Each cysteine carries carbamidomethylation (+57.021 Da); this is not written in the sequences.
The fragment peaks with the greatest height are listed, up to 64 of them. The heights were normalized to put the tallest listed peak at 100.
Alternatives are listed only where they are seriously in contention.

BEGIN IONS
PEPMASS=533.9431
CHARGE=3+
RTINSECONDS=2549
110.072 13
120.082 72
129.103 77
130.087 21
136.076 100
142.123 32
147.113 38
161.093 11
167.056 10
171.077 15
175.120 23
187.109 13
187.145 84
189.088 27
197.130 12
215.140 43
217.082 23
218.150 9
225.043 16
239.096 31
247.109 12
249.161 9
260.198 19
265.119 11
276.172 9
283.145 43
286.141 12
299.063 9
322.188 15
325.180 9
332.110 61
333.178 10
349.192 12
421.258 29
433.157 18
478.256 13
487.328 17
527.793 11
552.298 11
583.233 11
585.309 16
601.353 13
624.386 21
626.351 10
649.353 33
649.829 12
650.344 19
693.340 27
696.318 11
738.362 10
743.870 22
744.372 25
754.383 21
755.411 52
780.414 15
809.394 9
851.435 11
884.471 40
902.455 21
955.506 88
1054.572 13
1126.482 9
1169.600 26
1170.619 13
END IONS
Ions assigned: 110.07 (immonium H), 129.10 (y1-18), 130.09 (y1-17), 147.11 (y1), 187.15 (y3^2), 197.13 (b2-18), 215.14 (b2), 260.20 (y2), 286.14 (internal-DVA), 332.11 (internal-SED), 433.16 (internal-TSED), 478.26 (y8^2), 487.33 (y4), 527.79 (y9^2), 585.31 (y10^2), 624.39 (y5), 649.83 (y11^2), 693.34 (y12^2), 743.87 (y13^2), 744.37 (y13^2+i), 755.41 (y6), 884.47 (y7), 955.51 (y8), 1054.57 (y9), 1169.60 (y10)
Top hit: ITSEDVAEMHNILK (prob. 99%)
Modified residues: none
Chemical formula: C68H114N18O24S
Calculated monoisotopic mass: 1598.7974 Da
Error: +6.3 ppm
From protein: Phosphatidylinositol 5-phosphate 4-kinase type-2 alpha (PIP4K2A, P48426)
Position in protein: 147-160
Organism: Homo sapiens
Observed mass: 1598.807 Da
Stretches of unproven order: none

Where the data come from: The sample originates from Homo sapiens. MS2 fragmentation method: HCD.